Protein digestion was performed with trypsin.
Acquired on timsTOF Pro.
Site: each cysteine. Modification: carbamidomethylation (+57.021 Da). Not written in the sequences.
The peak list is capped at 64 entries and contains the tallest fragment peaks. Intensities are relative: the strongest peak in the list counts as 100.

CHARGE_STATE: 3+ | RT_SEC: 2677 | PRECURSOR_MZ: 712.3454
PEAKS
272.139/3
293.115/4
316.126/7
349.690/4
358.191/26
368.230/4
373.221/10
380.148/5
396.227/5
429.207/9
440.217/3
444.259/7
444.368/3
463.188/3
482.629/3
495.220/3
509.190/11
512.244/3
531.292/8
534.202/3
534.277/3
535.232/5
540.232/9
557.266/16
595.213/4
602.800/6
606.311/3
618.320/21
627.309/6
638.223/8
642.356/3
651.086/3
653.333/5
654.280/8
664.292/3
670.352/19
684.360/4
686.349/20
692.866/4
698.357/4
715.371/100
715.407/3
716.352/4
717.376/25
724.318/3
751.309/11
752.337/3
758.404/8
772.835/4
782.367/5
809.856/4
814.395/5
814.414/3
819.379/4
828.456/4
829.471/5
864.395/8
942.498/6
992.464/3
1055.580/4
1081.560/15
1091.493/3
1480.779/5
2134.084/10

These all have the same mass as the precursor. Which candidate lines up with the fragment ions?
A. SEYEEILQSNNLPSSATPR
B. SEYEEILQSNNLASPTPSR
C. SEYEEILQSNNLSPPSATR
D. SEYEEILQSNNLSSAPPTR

A
Ion matches (b and y): 15 for A, 11 for B, 12 for C and 12 for D.

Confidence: 99%
Assigned peaks: y3 +TPR at 373.221; y4 +A at 444.259; y5 +S at 531.292; y6 +S at 618.320; y7 +P at 715.371; y7²⁺ at 358.191; y8 +L at 828.456; y9 +N at 942.498; y13²⁺ at 692.866; b3 +SEY at 380.148; b4 +E at 509.190; b5 +E at 638.223; b6 +I at 751.309; b7 +L at 864.395; b8 +Q at 992.464; y7-NH3 at 698.357; y12-H2O²⁺ at 627.309; y13-NH3²⁺ at 684.360; y14-NH3 at 1480.779; internal EY at 293.115; internal SNN at 316.126; internal SNNL at 429.207